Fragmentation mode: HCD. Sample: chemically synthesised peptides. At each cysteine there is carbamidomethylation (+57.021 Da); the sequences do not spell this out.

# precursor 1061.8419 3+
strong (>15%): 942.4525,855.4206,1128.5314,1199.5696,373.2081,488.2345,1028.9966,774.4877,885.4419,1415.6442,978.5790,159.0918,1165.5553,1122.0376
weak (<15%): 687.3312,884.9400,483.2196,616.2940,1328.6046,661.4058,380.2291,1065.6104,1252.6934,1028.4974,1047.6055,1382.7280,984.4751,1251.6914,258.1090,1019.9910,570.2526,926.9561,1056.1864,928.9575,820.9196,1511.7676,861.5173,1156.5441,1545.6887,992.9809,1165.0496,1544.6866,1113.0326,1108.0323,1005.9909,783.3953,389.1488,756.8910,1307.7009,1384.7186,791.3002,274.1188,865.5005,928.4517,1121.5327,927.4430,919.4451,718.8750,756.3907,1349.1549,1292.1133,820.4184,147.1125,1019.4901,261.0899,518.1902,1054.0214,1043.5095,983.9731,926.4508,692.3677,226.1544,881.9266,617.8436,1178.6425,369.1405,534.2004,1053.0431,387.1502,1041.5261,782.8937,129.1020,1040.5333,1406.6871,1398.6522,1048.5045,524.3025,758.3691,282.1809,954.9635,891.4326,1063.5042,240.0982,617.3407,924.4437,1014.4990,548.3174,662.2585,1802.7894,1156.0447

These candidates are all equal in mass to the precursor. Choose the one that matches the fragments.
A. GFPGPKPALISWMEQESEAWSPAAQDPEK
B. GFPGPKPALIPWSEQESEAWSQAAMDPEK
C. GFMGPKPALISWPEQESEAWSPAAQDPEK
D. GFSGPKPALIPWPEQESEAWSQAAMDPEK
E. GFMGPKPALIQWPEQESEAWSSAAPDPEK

GFPGPKPALISWMEQESEAWSPAAQDPEK, labeled A.

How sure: high, 99%
Annotated peaks: 129.1020 (y1-H2O) | 147.1125 (y1) | 159.0918 (Imm-W) | 226.1544 (internal PK) | 240.0982 (internal EQ-H2O) | 258.1090 (internal EQ) | 261.0899 (internal ME) | 274.1188 (internal SW) | 282.1809 (internal PAL) | 369.1405 (internal EQE-H2O) | 373.2081 (y3) | 380.2291 (internal PGPK) | 387.1502 (internal EQE) | 389.1488 (internal MEQ) | 483.2196 (internal PAAQD) | 488.2345 (y4) | 518.1902 (internal MEQE) | 524.3025 (b11-H2O²⁺) | 534.2004 (internal SWME) | 548.3174 (internal PGPKPA) | 616.2940 (y5) | 617.3407 (b12-H2O²⁺) | 617.8436 (b12-H2O²⁺ M+1) | 687.3312 (y6) | 756.3907 (b14²⁺) | 756.8910 (b14²⁺ M+1) | 758.3691 (y7) | 820.4184 (b15²⁺) | 820.9196 (b15²⁺ M+1) | 855.4206 (y8) | 865.5005 (b9) | 884.9400 (b16²⁺) | 885.4419 (b16²⁺ M+1) | 919.4451 (b17-H2O²⁺) | 924.4437 (y9-H2O) | 928.4517 (b17²⁺) | 928.9575 (b17²⁺ M+1) | 942.4525 (y9) | 978.5790 (b10) | 983.9731 (b18-H2O²⁺) | 984.4751 (b18-H2O²⁺ M+1) | 992.9809 (b18²⁺) | 1019.4901 (b19-H2O²⁺) | 1019.9910 (b19-NH3²⁺) | 1028.4974 (b19²⁺) | 1028.9966 (b19²⁺ M+1) | 1047.6055 (b11-H2O) | 1065.6104 (b11) | 1113.0326 (b20-NH3²⁺) | 1121.5327 (b20²⁺) | 1128.5314 (y10) | 1156.0447 (b21-H2O²⁺) | 1156.5441 (b21-NH3²⁺) | 1165.0496 (b21²⁺) | 1165.5553 (b21²⁺ M+1) | 1199.5696 (y11) | 1251.6914 (b12) | 1252.6934 (b12 M+1) | 1328.6046 (y12) | 1382.7280 (b13) | 1415.6442 (y13) | 1511.7676 (b14) | 1544.6866 (y14) | 1545.6887 (y14 M+1)